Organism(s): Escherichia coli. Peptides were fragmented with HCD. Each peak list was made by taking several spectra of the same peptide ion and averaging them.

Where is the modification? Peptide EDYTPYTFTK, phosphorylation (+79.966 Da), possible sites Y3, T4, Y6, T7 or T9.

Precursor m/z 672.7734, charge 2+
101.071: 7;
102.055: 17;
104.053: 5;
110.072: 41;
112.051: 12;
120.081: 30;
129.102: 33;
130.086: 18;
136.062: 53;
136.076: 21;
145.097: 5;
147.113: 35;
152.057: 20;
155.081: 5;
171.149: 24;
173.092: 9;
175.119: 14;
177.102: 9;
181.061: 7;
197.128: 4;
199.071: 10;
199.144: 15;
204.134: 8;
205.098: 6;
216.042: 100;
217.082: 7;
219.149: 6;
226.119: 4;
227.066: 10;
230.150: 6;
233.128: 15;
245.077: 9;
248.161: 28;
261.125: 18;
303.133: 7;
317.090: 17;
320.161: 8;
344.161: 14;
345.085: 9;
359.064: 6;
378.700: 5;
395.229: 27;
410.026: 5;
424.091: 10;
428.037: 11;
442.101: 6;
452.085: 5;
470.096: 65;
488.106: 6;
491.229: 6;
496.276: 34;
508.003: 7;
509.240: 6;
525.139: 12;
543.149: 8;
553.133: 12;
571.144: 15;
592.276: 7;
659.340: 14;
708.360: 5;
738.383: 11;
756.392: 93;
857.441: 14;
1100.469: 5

Localization to Y3 is in line with b3 at 488.106 and y7 at 857.441; localization to T4 is not. It is Y3, and not Y6, that fits y5 at 659.340, y6 at 756.392 and y7 at 857.441. The modification must be on Y3, not on T7, to fit y4 at 496.276, y5 at 659.340 and y6 at 756.392. Y3 carries the modification: EDY[+79.9663]TPYTFTK.

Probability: 0.99
Fragment ions:
m/z 102.055: a1
m/z 120.081: imm F
m/z 129.102: y1-H2O
m/z 130.086: y1-NH3
m/z 136.076: imm Y
m/z 147.113: y1
m/z 216.042: imm Y(ph)
m/z 217.082: a2
m/z 227.066: b2-H2O
m/z 230.150: y2-H2O
m/z 233.128: internal-PY-CO
m/z 245.077: b2
m/z 248.161: y2
m/z 261.125: internal-PY
m/z 317.090: internal-Y[+79.9663]T-CO
m/z 345.085: internal-Y[+79.9663]T
m/z 359.064: internal-DY[+79.9663]
m/z 378.700: y6^2
m/z 395.229: y3
m/z 470.096: b3-H2O
m/z 488.106: b3
m/z 496.276: y4
m/z 509.240: internal-PYTF
m/z 571.144: b4-H2O
m/z 659.340: y5
m/z 738.383: y6-H2O
m/z 756.392: y6
m/z 857.441: y7
m/z 1100.469: y8